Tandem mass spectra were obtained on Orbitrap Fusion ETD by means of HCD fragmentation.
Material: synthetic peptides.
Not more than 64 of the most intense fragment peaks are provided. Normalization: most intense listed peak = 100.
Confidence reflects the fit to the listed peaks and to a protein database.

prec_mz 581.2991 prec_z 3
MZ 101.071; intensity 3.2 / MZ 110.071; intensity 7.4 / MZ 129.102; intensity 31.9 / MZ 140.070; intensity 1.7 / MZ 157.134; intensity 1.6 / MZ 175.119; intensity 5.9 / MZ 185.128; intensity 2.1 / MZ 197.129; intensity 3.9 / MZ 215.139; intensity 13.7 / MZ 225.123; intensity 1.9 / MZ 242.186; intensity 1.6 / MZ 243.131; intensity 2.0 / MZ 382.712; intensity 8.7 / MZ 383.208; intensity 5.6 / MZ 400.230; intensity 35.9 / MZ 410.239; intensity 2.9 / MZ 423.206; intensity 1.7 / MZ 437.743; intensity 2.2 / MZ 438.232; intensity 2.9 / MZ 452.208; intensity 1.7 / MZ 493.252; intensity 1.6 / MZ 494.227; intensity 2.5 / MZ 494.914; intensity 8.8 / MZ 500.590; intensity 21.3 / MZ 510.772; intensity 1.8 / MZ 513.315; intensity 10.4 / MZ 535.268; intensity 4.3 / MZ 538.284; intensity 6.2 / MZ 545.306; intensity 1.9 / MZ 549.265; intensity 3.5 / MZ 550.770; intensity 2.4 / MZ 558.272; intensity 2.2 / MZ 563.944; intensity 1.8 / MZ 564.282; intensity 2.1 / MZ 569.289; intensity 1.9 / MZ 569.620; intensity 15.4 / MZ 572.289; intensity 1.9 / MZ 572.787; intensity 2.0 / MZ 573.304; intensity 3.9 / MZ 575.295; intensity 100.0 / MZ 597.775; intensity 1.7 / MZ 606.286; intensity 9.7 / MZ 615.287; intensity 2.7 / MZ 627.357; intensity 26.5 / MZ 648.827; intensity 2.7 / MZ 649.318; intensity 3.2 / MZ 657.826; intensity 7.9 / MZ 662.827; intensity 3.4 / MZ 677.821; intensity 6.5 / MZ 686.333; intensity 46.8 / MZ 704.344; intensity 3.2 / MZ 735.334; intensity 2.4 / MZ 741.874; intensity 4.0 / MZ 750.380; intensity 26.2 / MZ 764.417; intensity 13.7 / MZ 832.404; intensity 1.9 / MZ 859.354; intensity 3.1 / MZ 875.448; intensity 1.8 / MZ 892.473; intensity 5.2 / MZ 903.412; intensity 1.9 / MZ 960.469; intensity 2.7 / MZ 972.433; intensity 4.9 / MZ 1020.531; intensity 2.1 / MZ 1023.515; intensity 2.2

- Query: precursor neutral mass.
  1740.875 Da = 3 × (m/z − 1.00728).

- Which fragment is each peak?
  175.119 y1 +R; 400.230 y3 +PQ; 513.315 y4 +I; 627.357 y5 +N; 764.417 y6 +H; 382.712 y6++; 892.473 y7 +Q; 1020.531 y8 +Q; 510.772 y8++; 657.826 y10++ +YM; 686.333 y11++ +G; 750.380 y12++ +K; 500.590 y12+++; 538.284 y13+++ +L; 243.131 b2 +EL; 558.272 b9++; 615.287 b10++ +N; 383.208 y3-NH3; 875.448 y7-NH3; 438.232 y7-NH3++; 677.821 y11-NH3++; 741.874 y12-NH3++; 225.123 b2-H2O; 410.239 b4-H2O; 573.304 b5-H2O; 704.344 b6-H2O; 832.404 b7-H2O; 960.469 b8-H2O; 549.265 b9-H2O++; 606.286 b10-H2O++; 662.827 b11-H2O++; 215.139 a2; 575.295 precursor-H2O+++; 242.186 int(LK); 493.252 int(QHNI); 101.071 Q immonium; 110.071 H immonium

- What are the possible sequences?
  ELKGYMQQHNIPQR
Estimated confidence: 0.99
Also possible: none in contention